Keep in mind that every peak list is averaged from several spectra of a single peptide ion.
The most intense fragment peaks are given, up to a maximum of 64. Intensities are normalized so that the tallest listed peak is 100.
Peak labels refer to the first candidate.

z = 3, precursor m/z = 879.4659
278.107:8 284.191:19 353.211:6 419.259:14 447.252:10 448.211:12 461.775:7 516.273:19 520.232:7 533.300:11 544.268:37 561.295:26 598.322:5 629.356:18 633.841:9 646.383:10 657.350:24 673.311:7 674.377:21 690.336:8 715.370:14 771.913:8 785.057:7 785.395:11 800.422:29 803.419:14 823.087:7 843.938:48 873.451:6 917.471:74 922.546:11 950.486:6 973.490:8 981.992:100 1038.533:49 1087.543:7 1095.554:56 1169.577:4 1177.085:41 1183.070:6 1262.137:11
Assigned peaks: 922.55 y9; 461.78 y9 2+; 598.32 y12 2+; 633.84 y13 2+; 715.37 y14 2+; 771.91 y15 2+; 800.42 y16 2+; 843.94 y17 2+; 917.47 y18 2+; 981.99 y19 2+; 1038.53 y20 2+; 1095.55 y21 2+; 1177.09 y22 2+; 785.06 y22 3+; 1262.14 y24 2+; 284.19 b3; 447.25 b4; 561.30 b5; 674.38 b6; 803.42 b7; 950.49 b8; 544.27 b5-NH3; 657.35 b6-NH3; 419.26 a4; 533.30 a5; 646.38 a6; 873.45 parent-H2O 3+; 278.11 int(YN); 448.21 int(GIYN); 520.23 int(YNLE); 785.40 y22 3+ M+1
Interpretation: IGIYNLEFSGLYATGDAVGAPVRPR, probability 0.99
PTMs: none | Calculated mass: 2635.3758 Da | Matched intensity: 89% | Backbone bonds with an ion: 13 of 24

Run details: Species of origin: Zea mays. Precursors were fragmented using CID.